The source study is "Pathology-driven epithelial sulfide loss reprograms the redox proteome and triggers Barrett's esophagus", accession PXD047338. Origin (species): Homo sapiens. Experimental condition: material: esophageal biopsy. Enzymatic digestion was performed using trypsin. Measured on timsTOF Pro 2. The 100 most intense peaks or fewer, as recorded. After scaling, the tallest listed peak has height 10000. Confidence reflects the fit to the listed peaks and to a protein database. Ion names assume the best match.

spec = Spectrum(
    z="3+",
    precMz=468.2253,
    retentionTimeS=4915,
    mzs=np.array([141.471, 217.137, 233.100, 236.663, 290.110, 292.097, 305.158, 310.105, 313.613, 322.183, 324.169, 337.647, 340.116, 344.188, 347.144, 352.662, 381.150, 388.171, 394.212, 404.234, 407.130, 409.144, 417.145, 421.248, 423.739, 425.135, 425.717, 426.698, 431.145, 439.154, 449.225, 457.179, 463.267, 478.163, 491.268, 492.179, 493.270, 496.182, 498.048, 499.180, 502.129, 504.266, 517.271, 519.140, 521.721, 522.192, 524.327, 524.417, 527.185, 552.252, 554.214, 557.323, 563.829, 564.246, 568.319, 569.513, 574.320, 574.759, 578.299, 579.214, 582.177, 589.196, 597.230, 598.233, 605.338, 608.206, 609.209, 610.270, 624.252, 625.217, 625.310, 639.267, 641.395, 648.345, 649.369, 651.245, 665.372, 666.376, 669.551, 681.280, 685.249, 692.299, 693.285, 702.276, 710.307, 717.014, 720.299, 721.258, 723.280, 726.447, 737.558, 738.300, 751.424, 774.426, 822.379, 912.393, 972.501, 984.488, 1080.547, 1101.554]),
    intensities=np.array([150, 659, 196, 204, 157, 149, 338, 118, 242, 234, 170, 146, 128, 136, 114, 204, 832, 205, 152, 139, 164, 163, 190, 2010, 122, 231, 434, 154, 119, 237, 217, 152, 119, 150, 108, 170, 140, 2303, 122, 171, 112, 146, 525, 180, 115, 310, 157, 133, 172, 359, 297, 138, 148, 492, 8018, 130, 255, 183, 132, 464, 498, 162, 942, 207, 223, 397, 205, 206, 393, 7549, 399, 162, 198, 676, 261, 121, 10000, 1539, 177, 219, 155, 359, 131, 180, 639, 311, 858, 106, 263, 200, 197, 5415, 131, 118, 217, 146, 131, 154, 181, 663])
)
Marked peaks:
y2+ +FR	322.183
y3+ +V	421.248
y4+ +F	568.319
y5+ +P	665.372
b4+	381.150
b5+ +D	496.182
b6+ +E	625.217
b7+ +L	738.300
y2-NH3+	305.158
y5-NH3+	648.345
b5-H2O+	478.163
b7-H2O+	720.299
a7+	710.307
int(FVF)	394.212
int(DHGD)	425.135
int(HGDE)	439.154
y5+ isotope	666.376
Leading candidate: ADHGDELPFVFR
Match confidence: very high
Next best: n/a
Mods: none
Elemental formula: C64H91N17O19
Precursor error: -9.7 ppm
Organism: Homo sapiens
Neutral mass: 1401.654 Da
Order not shown by the fragments: A1-G4, F11-R12